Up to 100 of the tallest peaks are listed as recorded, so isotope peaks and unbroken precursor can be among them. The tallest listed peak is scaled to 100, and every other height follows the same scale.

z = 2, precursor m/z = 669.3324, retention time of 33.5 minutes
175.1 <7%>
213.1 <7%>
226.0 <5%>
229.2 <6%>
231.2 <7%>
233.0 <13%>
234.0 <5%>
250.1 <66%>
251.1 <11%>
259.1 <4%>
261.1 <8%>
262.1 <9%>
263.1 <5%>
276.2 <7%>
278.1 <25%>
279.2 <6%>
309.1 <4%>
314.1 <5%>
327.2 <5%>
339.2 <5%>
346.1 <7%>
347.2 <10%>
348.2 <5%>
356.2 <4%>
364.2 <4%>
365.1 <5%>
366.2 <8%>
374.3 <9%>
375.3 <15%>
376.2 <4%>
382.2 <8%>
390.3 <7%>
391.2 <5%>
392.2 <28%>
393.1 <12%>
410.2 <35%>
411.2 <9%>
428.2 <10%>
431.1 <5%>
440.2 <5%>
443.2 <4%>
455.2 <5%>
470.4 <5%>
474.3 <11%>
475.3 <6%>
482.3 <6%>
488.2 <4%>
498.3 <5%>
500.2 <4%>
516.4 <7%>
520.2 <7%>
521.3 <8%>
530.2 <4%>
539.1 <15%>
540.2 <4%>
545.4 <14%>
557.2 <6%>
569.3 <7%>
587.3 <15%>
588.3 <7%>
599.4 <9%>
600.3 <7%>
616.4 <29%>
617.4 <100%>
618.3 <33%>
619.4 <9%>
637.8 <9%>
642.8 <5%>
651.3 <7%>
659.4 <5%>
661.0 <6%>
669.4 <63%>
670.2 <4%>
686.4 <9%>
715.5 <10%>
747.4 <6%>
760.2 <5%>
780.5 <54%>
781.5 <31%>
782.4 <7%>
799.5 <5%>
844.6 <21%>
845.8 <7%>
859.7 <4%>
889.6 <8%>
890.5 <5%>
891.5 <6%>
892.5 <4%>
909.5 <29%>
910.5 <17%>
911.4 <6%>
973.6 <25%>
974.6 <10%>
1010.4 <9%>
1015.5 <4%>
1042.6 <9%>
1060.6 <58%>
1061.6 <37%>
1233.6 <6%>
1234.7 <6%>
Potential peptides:
1) NYSEEVAAVIDK (99%)
PTMs: none; Precursor error: -0.6 ppm; Matched intensity: 30%; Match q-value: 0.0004; Neutral mass: 1336.650 Da; Order taken from the database: N1-Y2, D11-K12
Annotation: 262.1 -> y2 | 375.3 -> y3 | 474.3 -> y4 | 545.4 -> y5 | 616.4 -> y6 | 715.5 -> y7 | 844.6 -> y8 | 973.6 -> y9 | 1060.6 -> y10 | 278.1 -> b2 | 365.1 -> b3 | 599.4 -> y6-NH3 | 1042.6 -> y10-H2O | 261.1 -> b2-NH3 | 347.2 -> b3-H2O | 250.1 -> a2 | 376.2 -> y3 M+1 | 974.6 -> y9 M+1 | 1061.6 -> y10 M+1

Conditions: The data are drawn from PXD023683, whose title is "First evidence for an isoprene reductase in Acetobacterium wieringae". Sample conditions: organism: enrichment culture (Acetobacterium wieringae and Comamonas sp.); material: cells; medium: H2/bicarbonate minimal medium; treatment: no isoprene; time: 10 days. Enzymatic digestion was performed using trypsin. Instrument: Orbitrap Fusion Lumos; fragmentation: HCD. Fragment masses are of low resolution, good to about 0.5 m/z.